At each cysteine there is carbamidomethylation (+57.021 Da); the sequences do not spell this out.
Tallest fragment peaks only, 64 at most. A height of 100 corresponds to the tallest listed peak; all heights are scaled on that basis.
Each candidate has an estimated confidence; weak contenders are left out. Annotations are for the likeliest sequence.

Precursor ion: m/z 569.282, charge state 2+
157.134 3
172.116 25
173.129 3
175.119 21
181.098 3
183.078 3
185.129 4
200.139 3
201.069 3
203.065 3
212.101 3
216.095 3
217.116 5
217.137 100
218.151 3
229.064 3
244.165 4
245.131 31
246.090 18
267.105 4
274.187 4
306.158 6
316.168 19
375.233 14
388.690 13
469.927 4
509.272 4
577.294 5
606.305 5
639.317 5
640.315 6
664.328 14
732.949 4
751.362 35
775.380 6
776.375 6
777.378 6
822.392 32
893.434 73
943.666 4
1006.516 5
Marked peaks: {"175.119": "y(1)", "274.187": "y(2)", "375.233": "y(3)", "577.294": "y(5)", "664.328": "y(6)", "751.362": "y(7)", "822.392": "y(8)", "893.434": "y(9)", "1006.516": "y(10)", "245.131": "b(2)", "316.168": "b(3)", "217.137": "a(2)", "157.134": "internal LA-CO", "185.129": "internal LA", "203.065": "internal SD"}
Possible peptides:
  MLAASSSDTVR [near certain]
Chemical formula: C45H80N14O18S
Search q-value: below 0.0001
Residues whose order the peaks leave open: S7-D8

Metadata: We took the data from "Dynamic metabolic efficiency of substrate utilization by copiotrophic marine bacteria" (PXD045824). The study's record names Alteromonas macleodii and Ruegeria pomeroyi DSS-3. Sample details: strain: DSS-3; material: cells; medium: acetate. Protein cleavage by trypsin. Spectra from Orbitrap Fusion.